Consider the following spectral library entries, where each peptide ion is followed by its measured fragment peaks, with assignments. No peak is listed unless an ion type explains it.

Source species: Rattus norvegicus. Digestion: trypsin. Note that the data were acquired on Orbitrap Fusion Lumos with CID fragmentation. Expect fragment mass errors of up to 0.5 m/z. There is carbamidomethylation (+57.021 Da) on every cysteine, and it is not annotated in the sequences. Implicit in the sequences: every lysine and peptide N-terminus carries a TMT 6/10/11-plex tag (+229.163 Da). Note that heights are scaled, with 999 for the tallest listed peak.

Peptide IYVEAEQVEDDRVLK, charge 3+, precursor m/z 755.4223
peak_mz: 315.27 | relInt: 96 | label: a1
peak_mz: 343.23 | relInt: 202 | label: b1
peak_mz: 372.88 | relInt: 738 | label: y4(2+)
peak_mz: 376.25 | relInt: 235 | label: y1
peak_mz: 430.45 | relInt: 999 | label: y5(2+)
peak_mz: 487.88 | relInt: 189 | label: y6(2+)
peak_mz: 489.35 | relInt: 264 | label: y2
peak_mz: 506.31 | relInt: 179 | label: b2
peak_mz: 587.41 | relInt: 74 | label: b3-H2O
peak_mz: 588.41 | relInt: 266 | label: y3
peak_mz: 589.34 | relInt: 75 | label: y3 iso1
peak_mz: 605.35 | relInt: 142 | label: b3
peak_mz: 666.09 | relInt: 336 | label: y9(2+)
peak_mz: 703.44 | relInt: 84 | label: b10(2+)
peak_mz: 727.44 | relInt: 74 | label: y4-NH3
peak_mz: 730.76 | relInt: 119 | label: y10(2+)
peak_mz: 734.40 | relInt: 309 | label: b4
peak_mz: 735.39 | relInt: 184 | label: b4 iso1
peak_mz: 749.69 | relInt: 161 | label: precursor-H2O(3+)
peak_mz: 766.19 | relInt: 297 | label: y11(2+)
peak_mz: 805.46 | relInt: 124 | label: b5
peak_mz: 830.62 | relInt: 259 | label: y12(2+)
peak_mz: 839.14 | relInt: 190 | label: b12(2+)
peak_mz: 859.47 | relInt: 80 | label: y5
peak_mz: 934.47 | relInt: 247 | label: b6
peak_mz: 935.52 | relInt: 117 | label: b6 iso1
peak_mz: 945.12 | relInt: 126 | label: b14(2+)
peak_mz: 961.54 | relInt: 701 | label: y14(2+)
peak_mz: 1062.57 | relInt: 162 | label: b7
peak_mz: 1161.68 | relInt: 122 | label: b8
peak_mz: 1290.67 | relInt: 76 | label: b9
peak_mz: 1405.76 | relInt: 335 | label: b10
peak_mz: 1406.79 | relInt: 160 | label: b10 iso1
peak_mz: 1520.77 | relInt: 172 | label: b11
peak_mz: 1521.80 | relInt: 101 | label: b11 iso1
Est. probability: 0.99

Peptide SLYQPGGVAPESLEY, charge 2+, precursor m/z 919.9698
peak_mz: 593.33 | relInt: 111 | label: b3
peak_mz: 721.38 | relInt: 999 | label: b4
peak_mz: 737.32 | relInt: 629 | label: y6
peak_mz: 808.35 | relInt: 666 | label: y7
peak_mz: 809.38 | relInt: 140 | label: y7 iso1
peak_mz: 907.46 | relInt: 136 | label: y8
peak_mz: 1031.57 | relInt: 967 | label: b8
peak_mz: 1102.63 | relInt: 876 | label: b9
peak_mz: 1118.54 | relInt: 968 | label: y11
peak_mz: 1246.52 | relInt: 237 | label: y12
peak_mz: 1415.82 | relInt: 71 | label: b12
peak_mz: 1528.88 | relInt: 94 | label: b13
Est. probability: 0.99

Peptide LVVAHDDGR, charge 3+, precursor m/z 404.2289
peak_mz: 175.06 | relInt: 58 | label: y1
peak_mz: 232.18 | relInt: 567 | label: y2
peak_mz: 300.24 | relInt: 850 | label: y5(2+)
peak_mz: 335.58 | relInt: 184 | label: y6(2+)
peak_mz: 343.25 | relInt: 107 | label: b1
peak_mz: 347.15 | relInt: 200 | label: y3
peak_mz: 375.34 | relInt: 341 | label: b5(2+)
peak_mz: 398.34 | relInt: 801 | label: precursor-H2O(3+)
peak_mz: 432.90 | relInt: 195 | label: b6(2+)
peak_mz: 442.28 | relInt: 283 | label: b2
peak_mz: 462.16 | relInt: 688 | label: y4
peak_mz: 463.12 | relInt: 97 | label: y4 iso1
peak_mz: 490.35 | relInt: 999 | label: b7(2+)
peak_mz: 518.77 | relInt: 61 | label: b8(2+)
peak_mz: 541.38 | relInt: 482 | label: b3
peak_mz: 542.33 | relInt: 69 | label: b3 iso1
peak_mz: 599.24 | relInt: 237 | label: y5
peak_mz: 612.38 | relInt: 862 | label: b4
peak_mz: 613.38 | relInt: 191 | label: b4 iso1
peak_mz: 670.26 | relInt: 119 | label: y6
Est. probability: 0.99

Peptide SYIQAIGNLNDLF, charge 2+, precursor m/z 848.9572
peak_mz: 593.30 | relInt: 114 | label: b3
peak_mz: 718.36 | relInt: 59 | label: y6-NH3
peak_mz: 721.44 | relInt: 88 | label: b4
peak_mz: 735.48 | relInt: 142 | label: y6
peak_mz: 792.43 | relInt: 693 | label: y7 or b5
peak_mz: 839.99 | relInt: 286 | label: precursor-H2O(2+)
peak_mz: 905.56 | relInt: 999 | label: y8 or b6
peak_mz: 962.57 | relInt: 95 | label: b7
peak_mz: 976.64 | relInt: 98 | label: y9
peak_mz: 1076.65 | relInt: 91 | label: b8
peak_mz: 1104.59 | relInt: 85 | label: y10
peak_mz: 1189.70 | relInt: 121 | label: b9
Est. probability: 0.99

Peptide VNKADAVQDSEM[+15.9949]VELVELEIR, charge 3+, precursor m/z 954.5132
peak_mz: 493.96 | relInt: 939 | label: b5(2+)
peak_mz: 659.42 | relInt: 199 | label: y5
peak_mz: 700.44 | relInt: 999 | label: b9(2+)
peak_mz: 744.04 | relInt: 145 | label: b10(2+)
peak_mz: 758.40 | relInt: 170 | label: y6
peak_mz: 772.51 | relInt: 159 | label: a3
peak_mz: 808.46 | relInt: 258 | label: b11(2+)
peak_mz: 882.12 | relInt: 201 | label: b12(2+)
peak_mz: 931.63 | relInt: 325 | label: b13(2+)
peak_mz: 996.24 | relInt: 509 | label: b14(2+) or y17(2+)
peak_mz: 1052.74 | relInt: 281 | label: b15(2+)
peak_mz: 1288.04 | relInt: 482 | label: b19(2+)
peak_mz: 1462.84 | relInt: 241 | label: y12
Est. probability: 0.99